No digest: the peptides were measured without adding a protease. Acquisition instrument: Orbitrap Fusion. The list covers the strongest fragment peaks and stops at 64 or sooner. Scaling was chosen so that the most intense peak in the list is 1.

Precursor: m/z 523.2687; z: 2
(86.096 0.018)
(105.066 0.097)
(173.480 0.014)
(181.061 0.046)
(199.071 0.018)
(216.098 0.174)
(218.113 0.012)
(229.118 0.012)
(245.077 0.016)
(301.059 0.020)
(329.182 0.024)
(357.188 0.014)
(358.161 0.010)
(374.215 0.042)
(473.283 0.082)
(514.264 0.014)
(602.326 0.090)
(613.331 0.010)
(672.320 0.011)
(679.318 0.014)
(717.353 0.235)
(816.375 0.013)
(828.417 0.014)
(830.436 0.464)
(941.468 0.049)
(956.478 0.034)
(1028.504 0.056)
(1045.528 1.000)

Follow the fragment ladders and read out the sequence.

The precursor at m/z 523.2687, charge 2+, has a neutral mass of 1044.523 Da.

y-ion ladder, read starting at the C-terminus, from H2O plus a proton (19.018):
y2 218.113: +199.095 = a gap consistent with A + Q
y3 374.215: +156.102 = R
y4 473.283: +99.068 = V
y5 602.326: +129.043 = E
y6 717.353: +115.027 = D
y7 830.436: +113.083 = L/I
From: last y ion; to: whole peptide (MH+); difference: 215.09 = a gap consistent with N + T, or Q + S

Reading the b ions from the N-terminus, with a proton (1.007) as the start:
b2 216.098: +215.091 = a gap consistent with N + T, or Q + S
b3 329.182: +113.084 = L/I
b ion 672.320: +343.138 = a gap that this step does not resolve
b ion 828.417: +156.097 = R
b ion 956.478: +128.061 = Q
Delta (MH+ - H2O - last b): 71.04 = A

Partial sequence: [215.091]LDEVRQA. I and L are not distinguished.

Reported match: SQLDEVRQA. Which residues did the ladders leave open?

SQ weighs 215.091, for the gap of 215.091.
Whole peptide: calculated 1044.520 Da, measured 1044.523.

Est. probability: 0.99
Fragment annotation:
- y2 +QA, 218.11
- y3 +R, 374.22
- y4 +V, 473.28
- y5 +E, 602.33
- y6 +D, 717.35
- y7 +L, 830.44
- b2 +SQ, 216.10
- b3 +L, 329.18
- b6 +DEV, 672.32
- b7 +R, 828.42
- b8 +Q, 956.48
- y3-NH3, 357.19
- y8-NH3, 941.47
- b2-NH3, 199.07
- precursor-H2O²⁺, 514.26
- precursor, 1045.53
- int LD, 229.12
- int DE, 245.08
- int LDE, 358.16
- Imm-L/I, 86.10